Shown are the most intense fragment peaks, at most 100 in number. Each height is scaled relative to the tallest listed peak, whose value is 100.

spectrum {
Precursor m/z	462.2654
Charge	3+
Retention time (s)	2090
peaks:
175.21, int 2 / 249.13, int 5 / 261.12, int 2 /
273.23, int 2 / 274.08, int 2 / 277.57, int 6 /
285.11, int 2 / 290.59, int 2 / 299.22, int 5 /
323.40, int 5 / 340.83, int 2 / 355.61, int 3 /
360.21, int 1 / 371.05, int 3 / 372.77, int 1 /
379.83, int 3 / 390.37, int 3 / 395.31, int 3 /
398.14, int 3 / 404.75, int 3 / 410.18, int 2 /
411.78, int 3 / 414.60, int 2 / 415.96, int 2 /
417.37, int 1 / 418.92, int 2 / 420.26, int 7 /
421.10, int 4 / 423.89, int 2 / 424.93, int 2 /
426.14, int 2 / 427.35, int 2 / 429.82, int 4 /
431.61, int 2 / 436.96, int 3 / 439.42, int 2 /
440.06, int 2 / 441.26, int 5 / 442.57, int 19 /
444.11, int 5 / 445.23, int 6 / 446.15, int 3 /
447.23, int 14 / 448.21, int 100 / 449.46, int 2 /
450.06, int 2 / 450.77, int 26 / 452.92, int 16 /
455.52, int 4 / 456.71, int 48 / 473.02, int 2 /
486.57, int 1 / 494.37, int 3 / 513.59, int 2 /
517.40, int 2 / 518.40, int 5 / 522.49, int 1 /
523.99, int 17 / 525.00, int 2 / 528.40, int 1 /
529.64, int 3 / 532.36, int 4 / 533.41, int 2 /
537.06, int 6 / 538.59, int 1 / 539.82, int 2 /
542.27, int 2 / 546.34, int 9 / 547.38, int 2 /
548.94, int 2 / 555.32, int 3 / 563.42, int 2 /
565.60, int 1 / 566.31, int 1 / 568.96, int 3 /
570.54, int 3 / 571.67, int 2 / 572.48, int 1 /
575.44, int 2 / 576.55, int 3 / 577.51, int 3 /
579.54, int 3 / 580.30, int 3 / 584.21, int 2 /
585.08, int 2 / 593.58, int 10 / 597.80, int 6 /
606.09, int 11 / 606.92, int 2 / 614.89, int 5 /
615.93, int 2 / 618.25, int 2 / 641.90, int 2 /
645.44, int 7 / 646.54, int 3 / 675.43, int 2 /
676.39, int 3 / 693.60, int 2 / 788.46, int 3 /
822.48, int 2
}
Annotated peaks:
441.26 → b3
447.23 → y4
456.71 → p-H2O+++
546.34 → y5
547.38 → y5 M+1
593.58 → y10++
606.09 → b10++
675.43 → y6
788.46 → y7
Leading candidate: [Carbamyl]-RLQRLEVSQGR
P(correct): 80%

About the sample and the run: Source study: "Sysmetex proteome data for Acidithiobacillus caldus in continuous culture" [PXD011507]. The specimen is from Acidithiobacillus caldus. The sample: strain: DSM 8584; genome: GCF_000175575.2; setting: axenic continuous culture, 38 °C; medium: Mackintosh basal salt medium with 5 mM potassium tetrathionate, pH 2.0. Digested with trypsin. The instrument was LTQ Orbitrap Elite, and the fragmentation method was CID. MS2 resolution: low (0.5 m/z tolerance).